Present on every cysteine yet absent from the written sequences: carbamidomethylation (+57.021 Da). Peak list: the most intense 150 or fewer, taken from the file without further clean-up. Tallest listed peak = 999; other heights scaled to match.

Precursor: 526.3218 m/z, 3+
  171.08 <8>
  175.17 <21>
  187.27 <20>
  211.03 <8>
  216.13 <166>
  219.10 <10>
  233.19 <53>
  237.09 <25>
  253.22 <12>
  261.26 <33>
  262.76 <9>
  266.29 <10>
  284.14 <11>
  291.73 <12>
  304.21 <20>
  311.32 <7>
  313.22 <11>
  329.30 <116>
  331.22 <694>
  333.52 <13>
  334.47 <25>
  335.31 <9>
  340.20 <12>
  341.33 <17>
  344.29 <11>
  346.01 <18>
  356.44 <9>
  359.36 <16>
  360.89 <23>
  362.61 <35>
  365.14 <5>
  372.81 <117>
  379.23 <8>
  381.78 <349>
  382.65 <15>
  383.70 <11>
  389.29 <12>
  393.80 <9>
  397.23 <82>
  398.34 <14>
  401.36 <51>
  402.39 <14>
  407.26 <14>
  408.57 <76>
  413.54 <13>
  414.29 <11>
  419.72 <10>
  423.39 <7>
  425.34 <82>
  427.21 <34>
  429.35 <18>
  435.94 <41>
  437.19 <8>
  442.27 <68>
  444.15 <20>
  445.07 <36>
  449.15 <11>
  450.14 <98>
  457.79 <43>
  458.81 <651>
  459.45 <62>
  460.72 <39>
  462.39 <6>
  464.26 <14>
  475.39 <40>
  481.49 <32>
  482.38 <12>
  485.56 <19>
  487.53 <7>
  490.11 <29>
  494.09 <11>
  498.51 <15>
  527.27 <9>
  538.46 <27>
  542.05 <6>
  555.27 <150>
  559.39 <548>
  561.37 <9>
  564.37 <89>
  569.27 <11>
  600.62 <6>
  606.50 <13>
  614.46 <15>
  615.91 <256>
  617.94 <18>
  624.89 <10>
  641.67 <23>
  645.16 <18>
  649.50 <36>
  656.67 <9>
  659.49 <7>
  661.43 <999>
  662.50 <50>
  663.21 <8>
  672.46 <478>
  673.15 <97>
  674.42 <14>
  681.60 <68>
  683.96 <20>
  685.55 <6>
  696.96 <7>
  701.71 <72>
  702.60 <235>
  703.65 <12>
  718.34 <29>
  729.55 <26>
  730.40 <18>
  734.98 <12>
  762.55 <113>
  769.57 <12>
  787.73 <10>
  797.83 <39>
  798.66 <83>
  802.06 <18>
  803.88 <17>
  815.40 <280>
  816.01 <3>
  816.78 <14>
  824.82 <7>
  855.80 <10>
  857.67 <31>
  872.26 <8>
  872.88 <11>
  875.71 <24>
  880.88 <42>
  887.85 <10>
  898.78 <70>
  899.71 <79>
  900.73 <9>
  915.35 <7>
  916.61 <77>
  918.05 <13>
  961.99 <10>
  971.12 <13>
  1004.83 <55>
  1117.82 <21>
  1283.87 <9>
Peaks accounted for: 661.43 [y5+] | 331.22 [y5++] | 458.81 [b8++] | 559.39 [y9-H2O++] | 672.46 [y11-H2O++] | 381.78 [y6++] | 815.40 [b7+] | 615.91 [y10-H2O++] | 216.13 [b2+] | 555.27 [b5+] | 372.81 [y6-H2O++] | 329.30 [b3+] | 762.55 [y6+] | 450.14 [b8-H2O++] | 564.37 [y4+] | 425.34 [b4-NH3+] | 916.61 [b8+] | 408.57 [b7++] | 681.60 [y11++] | 442.27 [b4+] | 401.36 [y3+] | 662.50 [y5+ M+1] | 875.71 [y7+] | 175.17 [y1+] | 402.39 [y3+ M+1]
Possible sequences:
* TNLLLFLTPYIIR [secure, 99%]
Mods: none; Chemical formula: C77H125N17O18; Calculated monoisotopic mass: 1575.9389 Da; Precursor mass error: +3.0 ppm; Bond coverage: 10 of 12

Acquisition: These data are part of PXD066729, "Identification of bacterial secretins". Sample details: organism: Myxococcus xanthus; strain: DK1622; material: cell envelope. Protease: trypsin. Instrument: LTQ Orbitrap Elite; fragmentation: CID. The fragment scans are low resolution (about ±0.5 m/z).